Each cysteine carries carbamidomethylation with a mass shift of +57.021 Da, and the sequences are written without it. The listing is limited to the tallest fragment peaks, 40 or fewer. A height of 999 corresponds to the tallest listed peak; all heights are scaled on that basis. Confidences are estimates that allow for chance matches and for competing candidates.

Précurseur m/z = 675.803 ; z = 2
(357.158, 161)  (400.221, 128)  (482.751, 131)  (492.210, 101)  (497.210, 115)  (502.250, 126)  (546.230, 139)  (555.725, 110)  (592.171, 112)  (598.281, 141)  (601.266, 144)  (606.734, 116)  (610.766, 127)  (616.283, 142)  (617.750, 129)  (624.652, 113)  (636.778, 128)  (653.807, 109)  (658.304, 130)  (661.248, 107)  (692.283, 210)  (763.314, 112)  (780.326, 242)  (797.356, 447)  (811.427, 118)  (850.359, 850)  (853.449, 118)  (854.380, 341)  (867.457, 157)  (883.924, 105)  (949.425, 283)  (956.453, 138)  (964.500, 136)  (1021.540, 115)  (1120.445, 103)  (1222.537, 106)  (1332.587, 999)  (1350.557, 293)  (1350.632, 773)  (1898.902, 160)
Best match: QLCVSAEESDGR
Reliability: very likely
Molecular formula: C52H87N17O23S
Calculated monoisotopic mass: 1349.5881 Da
Explained intensity: 20%
From protein: Secretory phospholipase A2 receptor (Pla2r1, Q62028)
Organism: Mus musculus
Stretches of unproven order: L2-C3, E7-R12
Peak assignments: 546.23 (y10-H2O 2+), 692.28 (y6), 763.31 (y7), 850.36 (y8), 949.43 (y9), 1222.54 (y11)

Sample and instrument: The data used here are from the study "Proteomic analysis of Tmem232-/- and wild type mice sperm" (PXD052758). Material from Mus musculus was analysed. Experimental condition: material: sperm from caudal epididymis; time: 8 weeks old; multiplexed genotypes: Tmem232 knockout and wild type. The protein sample was treated with trypsin for digestion. Measured on timsTOF Pro. Note that fragments of known charge are reported as if singly charged.